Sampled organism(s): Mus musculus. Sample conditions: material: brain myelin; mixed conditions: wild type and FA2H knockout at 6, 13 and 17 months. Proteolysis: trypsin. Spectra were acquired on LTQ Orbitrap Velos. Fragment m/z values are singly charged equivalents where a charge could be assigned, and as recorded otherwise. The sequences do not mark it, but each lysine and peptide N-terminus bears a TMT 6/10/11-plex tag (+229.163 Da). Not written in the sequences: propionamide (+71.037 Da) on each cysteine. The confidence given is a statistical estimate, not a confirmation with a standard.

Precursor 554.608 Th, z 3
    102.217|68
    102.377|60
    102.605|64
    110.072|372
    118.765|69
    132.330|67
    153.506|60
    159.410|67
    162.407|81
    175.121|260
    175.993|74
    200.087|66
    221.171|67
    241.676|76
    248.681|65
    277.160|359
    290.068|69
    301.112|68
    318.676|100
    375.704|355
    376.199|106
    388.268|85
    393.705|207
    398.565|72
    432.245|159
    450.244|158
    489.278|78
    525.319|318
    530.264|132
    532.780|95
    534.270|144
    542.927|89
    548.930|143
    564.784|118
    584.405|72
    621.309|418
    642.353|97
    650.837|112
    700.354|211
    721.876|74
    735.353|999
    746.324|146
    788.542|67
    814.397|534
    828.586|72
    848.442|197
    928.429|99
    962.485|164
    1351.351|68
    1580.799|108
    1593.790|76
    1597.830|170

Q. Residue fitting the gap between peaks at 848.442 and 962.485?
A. The observed gap, 114.043, agrees with the residue mass of asparagine (N), 114.043.

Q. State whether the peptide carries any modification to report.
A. Yes, the peptide is modified: oxidation on M3.

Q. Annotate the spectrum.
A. 175.12 (y1 +R), 534.27 (y4 +LMD), 621.31 (y5 +S), 735.35 (y6 +N), 848.44 (y7 +L), 962.49 (y8 +N), 277.16 (b2++ +WH), 700.35 (b3 +M[Oxidation]), 814.40 (b4 +N), 564.78 (b7++ +LNS), 525.32 (a2), 110.07 (immonium H)

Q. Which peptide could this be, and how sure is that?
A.
  WHM[Oxidation]NLNSLMDR	probable, 90%
  W[Oxidation]HMNLNSLMDR	unlikely, 5%

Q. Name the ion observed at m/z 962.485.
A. That peak, m/z 962.485, is y8: the last 8 residues (NLNSLMDR), charge 1+.

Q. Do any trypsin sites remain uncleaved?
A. No site was missed.